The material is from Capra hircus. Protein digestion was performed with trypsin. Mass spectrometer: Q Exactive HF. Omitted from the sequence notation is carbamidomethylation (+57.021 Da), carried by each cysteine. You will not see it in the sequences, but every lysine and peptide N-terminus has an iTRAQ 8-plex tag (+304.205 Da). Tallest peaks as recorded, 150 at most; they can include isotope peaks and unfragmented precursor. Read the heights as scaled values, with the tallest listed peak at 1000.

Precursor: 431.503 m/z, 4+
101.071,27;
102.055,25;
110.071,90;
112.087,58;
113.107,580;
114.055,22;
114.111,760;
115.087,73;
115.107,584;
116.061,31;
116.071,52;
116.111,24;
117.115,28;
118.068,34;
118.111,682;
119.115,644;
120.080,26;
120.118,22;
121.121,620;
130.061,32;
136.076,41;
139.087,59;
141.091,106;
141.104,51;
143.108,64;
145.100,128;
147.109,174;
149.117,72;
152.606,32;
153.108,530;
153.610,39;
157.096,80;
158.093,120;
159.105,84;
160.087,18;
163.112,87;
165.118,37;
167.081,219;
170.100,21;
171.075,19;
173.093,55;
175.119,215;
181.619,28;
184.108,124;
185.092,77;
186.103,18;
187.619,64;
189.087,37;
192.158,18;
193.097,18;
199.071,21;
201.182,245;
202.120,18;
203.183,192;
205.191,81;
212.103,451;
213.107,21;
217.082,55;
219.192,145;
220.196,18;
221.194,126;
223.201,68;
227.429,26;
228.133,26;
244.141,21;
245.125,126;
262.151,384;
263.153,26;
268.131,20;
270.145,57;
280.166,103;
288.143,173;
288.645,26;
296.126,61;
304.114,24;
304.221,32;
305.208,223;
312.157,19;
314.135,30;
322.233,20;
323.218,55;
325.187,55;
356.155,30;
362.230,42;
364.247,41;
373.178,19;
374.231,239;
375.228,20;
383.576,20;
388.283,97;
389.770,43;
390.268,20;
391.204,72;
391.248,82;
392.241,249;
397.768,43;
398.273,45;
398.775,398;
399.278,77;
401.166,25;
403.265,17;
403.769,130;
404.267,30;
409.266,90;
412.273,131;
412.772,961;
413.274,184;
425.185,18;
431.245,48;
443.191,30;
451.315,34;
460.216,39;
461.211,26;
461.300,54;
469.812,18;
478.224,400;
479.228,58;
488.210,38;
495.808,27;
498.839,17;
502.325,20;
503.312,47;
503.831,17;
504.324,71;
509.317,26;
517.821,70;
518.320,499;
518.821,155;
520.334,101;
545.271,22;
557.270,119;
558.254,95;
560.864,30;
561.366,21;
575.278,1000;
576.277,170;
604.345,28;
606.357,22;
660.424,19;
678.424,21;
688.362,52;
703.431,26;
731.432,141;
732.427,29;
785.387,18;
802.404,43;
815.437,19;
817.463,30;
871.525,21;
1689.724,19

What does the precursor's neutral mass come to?
Take the m/z, subtract 1.00728, multiply what remains by 4, and you get 1721.983 Da.

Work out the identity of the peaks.
175.12: y1 +R
262.15: y2 +S
478.22: y4 +SE
575.28: y5 +P
288.14: y5^2
688.36: y6 +L
802.40: y7 +N
392.24: b1 +S
412.77: b2^2 +K
461.30: b3^2 +P
518.32: b4^2 +N
731.43: b8^2
158.09: y1-NH3
244.14: y2-H2O
245.13: y2-NH3
373.18: y3-H2O
460.22: y4-H2O
557.27: y5-H2O
558.25: y5-NH3
403.77: b2-H2O^2
509.32: b4-H2O^2
364.25: a1
157.10: int(PS-CO)
167.08: int(PS-H2O)
184.11: int(PN-CO)
185.09: int(PS)
189.09: int(SE-CO)
199.07: int(SE-H2O)
212.10: int(PN)
217.08: int(SE)
228.13: int(NL)
296.13: int(PSE-H2O)
304.11: int(SES)
314.14: int(PSE)
325.19: int(PNL)
401.17: int(PSES)
102.06: imm(E)
112.09: imm(R-NH3)
113.11: reporter
114.11: reporter
115.11: reporter
116.11: reporter
117.12: reporter
118.11: reporter
119.12: reporter
120.12: reporter
121.12: reporter
213.11: int(PN)+i
263.15: y2+i
288.65: y5^2+i
404.27: b2-H2O^2+i
413.27: b2^2+i
479.23: y4+i
518.82: b4^2+i
576.28: y5+i

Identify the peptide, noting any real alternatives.
1. SKPNLPSESR, probability 99%